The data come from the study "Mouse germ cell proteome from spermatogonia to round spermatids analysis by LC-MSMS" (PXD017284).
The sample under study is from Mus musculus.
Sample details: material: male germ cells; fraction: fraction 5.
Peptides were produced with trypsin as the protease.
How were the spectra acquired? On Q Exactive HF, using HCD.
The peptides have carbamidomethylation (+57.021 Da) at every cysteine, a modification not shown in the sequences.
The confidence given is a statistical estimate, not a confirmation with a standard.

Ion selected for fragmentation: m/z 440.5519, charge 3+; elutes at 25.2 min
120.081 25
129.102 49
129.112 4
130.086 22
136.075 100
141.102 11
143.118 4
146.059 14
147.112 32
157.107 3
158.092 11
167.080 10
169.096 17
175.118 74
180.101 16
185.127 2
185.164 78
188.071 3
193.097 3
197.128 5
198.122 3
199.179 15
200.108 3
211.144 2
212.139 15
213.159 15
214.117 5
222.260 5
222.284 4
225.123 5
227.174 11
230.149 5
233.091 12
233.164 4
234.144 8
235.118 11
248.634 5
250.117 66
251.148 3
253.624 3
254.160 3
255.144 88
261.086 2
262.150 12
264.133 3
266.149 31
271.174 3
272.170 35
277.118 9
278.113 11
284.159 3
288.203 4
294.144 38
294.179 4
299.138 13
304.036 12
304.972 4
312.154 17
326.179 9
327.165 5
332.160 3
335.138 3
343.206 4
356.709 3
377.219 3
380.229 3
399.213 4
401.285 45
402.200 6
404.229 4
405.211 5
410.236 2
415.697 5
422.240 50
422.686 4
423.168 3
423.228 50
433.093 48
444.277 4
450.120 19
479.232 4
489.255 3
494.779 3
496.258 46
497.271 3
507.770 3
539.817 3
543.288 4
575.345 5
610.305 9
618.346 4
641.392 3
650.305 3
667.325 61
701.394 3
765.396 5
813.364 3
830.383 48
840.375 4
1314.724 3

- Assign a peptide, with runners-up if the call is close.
  LVNYYGNPHSR, 99%

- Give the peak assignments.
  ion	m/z
y1+	175.118
y2+	262.150
y3+	399.213
y3++	200.108
y4+	496.258
y4++	248.634
y5+	610.305
y6+	667.325
y7+	830.383
y7++	415.697
b2+	213.159
y1-H2O+	157.107
y1-NH3+	158.092
y4-NH3+	479.232
y6-NH3+	650.305
y7-NH3+	813.364
a2+	185.164
immonium R	129.112
immonium Y	136.075

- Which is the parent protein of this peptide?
  Cysteine desulfurase (Nfs1, Q9Z1J3), residues 83 to 93.

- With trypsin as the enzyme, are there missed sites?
  Count: 0.